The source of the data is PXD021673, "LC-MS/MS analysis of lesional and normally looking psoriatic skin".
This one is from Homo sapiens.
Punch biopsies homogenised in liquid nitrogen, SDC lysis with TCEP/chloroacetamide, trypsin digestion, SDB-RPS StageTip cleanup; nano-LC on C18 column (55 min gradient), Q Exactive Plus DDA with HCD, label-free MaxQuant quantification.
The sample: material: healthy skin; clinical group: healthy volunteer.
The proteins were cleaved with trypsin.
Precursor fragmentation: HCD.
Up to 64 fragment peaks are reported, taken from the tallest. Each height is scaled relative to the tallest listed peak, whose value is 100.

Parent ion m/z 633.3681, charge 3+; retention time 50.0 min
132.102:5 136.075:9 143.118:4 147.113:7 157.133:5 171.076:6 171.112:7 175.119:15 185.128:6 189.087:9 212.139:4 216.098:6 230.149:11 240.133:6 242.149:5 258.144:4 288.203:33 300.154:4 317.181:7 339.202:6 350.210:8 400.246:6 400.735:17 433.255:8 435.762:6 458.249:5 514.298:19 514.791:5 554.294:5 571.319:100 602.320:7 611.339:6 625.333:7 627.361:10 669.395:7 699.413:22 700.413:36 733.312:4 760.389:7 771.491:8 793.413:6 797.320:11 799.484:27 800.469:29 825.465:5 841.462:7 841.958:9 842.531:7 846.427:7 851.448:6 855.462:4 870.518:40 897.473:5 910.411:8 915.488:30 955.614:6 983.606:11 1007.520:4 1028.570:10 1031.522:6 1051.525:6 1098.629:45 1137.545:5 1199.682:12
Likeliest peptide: LYRPVAVALDTKGPEIR (very high, 99%)
Formula: C86H144N24O24 | Calculated mass: 1897.0785 Da | Backbone bonds with an ion: 11 of 16 | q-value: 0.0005 | Protein match: Pyruvate kinase PKM (PKM, P14618) | Protein positions: 104-120 | Taxon: Homo sapiens | Precursor neutral mass: 1897.082 Da | Stretches of unproven order: L1-R3, P4-A6, P14-E15
Fragment ions:
ion	m/z
y1	175.12
y2	288.20
y4	514.30
y5	571.32
y6	699.41
y6^2+	350.21
y7^2+	400.74
y8	915.49
y8^2+	458.25
y9	1028.57
y9^2+	514.79
b3	433.26
b6	700.41
b7	799.48
b7^2+	400.25
b8	870.52
b8^2+	435.76
b9	983.61
b10	1098.63
b11	1199.68
y5-NH3	554.29
y8-H2O	897.47
a7	771.49
a9	955.61
precursor-H2O^3+	627.36
internal VA-CO	143.12
internal AL-CO	157.13
internal VA	171.11
internal AL	185.13
internal TK-H2O	212.14
internal TK	230.15
internal AVA	242.15
internal ALD	300.15
imm. Y	136.08